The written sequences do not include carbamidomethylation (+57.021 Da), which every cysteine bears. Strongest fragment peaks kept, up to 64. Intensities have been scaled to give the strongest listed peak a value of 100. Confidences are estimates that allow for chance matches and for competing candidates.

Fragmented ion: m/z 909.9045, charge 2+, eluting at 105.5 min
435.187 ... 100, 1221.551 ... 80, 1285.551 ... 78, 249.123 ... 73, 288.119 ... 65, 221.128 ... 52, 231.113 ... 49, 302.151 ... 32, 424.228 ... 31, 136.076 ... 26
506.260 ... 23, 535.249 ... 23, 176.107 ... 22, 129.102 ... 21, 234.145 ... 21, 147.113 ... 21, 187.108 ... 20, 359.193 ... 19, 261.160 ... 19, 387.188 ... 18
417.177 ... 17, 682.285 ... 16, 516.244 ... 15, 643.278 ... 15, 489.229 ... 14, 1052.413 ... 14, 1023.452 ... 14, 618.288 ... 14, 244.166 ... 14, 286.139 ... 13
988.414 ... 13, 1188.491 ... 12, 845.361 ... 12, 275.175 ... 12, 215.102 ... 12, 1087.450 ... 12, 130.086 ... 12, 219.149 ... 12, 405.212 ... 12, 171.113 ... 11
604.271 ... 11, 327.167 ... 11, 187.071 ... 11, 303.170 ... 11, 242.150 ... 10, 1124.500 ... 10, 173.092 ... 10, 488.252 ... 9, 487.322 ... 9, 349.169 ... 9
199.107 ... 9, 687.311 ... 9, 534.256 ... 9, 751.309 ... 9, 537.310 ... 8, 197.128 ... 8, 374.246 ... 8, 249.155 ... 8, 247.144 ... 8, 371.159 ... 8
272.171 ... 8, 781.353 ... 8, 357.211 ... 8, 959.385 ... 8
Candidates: {"FTADVPTGANYM(ox)WDSK": 0.99}
Mods: oxidation on M12
Chemical formula: C81H115N19O27S
Theoretical neutral mass: 1817.7931 Da
Intensity explained: 76%
Bond coverage: 11 of 15
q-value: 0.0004
Protein: Ubiquitin carboxyl-terminal hydrolase 7 (math-33, Q7JKC3)
Neutral mass: 1817.794 Da
Residues whose order the peaks leave open: F1-T2, A3-D4, G8-A9, N10-Y11
Peak annotations:
b4 435.187
y11-CH4SO 1221.551
y11 1285.551
b2 249.123
int TAD 288.119
a2 221.128
b2-H2O 231.113
b3-H2O 302.151
imm Y 136.076
a5 506.260
y4 535.249
y1-H2O 129.102
y2 234.145
y1 147.113
int DV-CO 187.108
int TADV 387.188
b4-H2O 417.177
y5 682.285
b5-H2O 516.244
y11 2+ 643.278
y9-CH4SO 1023.452
y5-CH4SO 618.288
int ADV 286.139
y10 1188.491
int DV 215.102
y9 1087.450
y1-NH3 130.086
int PT-CO 171.113
int PTGANY 604.271
int PTGA 327.167
int AD 187.071
y10-CH4SO 1124.500
int TA 173.092
y3 349.169
int PT 199.107
b5 534.256
int VP 197.128
y6-CH4SO 781.353
y7 959.385

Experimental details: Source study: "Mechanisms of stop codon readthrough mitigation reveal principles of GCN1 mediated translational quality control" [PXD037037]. Organisms in this study: Caenorhabditis elegans and Homo sapiens. Worm lysates were used for GFP-Trap or UV-crosslinked biotinylated-probe mRNA pull-down. Bound proteins were digested on-bead with the iST kit (trypsin) and measured label-free on a Q Exactive HF. The proteins underwent trypsin digestion. Spectra from Q Exactive HF, fragmentation method HCD.